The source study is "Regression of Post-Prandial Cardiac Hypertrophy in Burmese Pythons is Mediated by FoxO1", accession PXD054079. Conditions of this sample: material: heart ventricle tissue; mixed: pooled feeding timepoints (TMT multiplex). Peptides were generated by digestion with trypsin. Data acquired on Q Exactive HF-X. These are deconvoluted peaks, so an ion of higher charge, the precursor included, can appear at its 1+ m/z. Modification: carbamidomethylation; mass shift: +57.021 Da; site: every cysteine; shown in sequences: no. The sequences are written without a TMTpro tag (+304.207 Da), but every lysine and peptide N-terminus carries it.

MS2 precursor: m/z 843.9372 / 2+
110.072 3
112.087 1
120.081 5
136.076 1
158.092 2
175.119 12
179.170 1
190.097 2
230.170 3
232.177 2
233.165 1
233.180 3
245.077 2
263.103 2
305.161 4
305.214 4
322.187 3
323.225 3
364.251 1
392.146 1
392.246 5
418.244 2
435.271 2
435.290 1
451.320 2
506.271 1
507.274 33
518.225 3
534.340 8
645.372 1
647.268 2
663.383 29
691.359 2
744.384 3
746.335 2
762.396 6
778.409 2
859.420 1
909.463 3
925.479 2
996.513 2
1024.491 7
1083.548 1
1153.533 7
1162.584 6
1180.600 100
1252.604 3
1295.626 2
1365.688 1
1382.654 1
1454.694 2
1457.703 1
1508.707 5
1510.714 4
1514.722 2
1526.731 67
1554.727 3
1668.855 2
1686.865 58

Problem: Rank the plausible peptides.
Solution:
* SDPSAFDEVLFR, firm

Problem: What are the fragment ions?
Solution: 1180.600 y10, 1686.865 precursor, 507.274 b2, 663.383 y5, 175.119 y1, 534.340 y4, 1153.533 b8, 1024.491 b7, 762.396 b5, 1162.584 y10-18, 120.081 immonium F, 392.246 b1, 305.161 y2-17, 305.214 whole tag, 909.463 b6, 1252.604 b9, 744.384 b5-18, 518.225 int(PSAFD), 322.187 y2, 691.359 b4, 996.513 y8, 418.244 y3-17, 1295.626 y11, 778.409 y6, 925.479 y7, 158.092 y1-17, 263.103 int(FD), 435.271 y3, 647.268 int(PSAFDE), 245.077 int(DE), 1083.548 y9, 645.372 y5-18, 1365.688 b10, 392.146 int(FDE), 364.251 a1, 112.087 immonium R-17

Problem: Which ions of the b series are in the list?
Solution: b1, b2, b4, b5, b6, b7, b8, b9 and b10.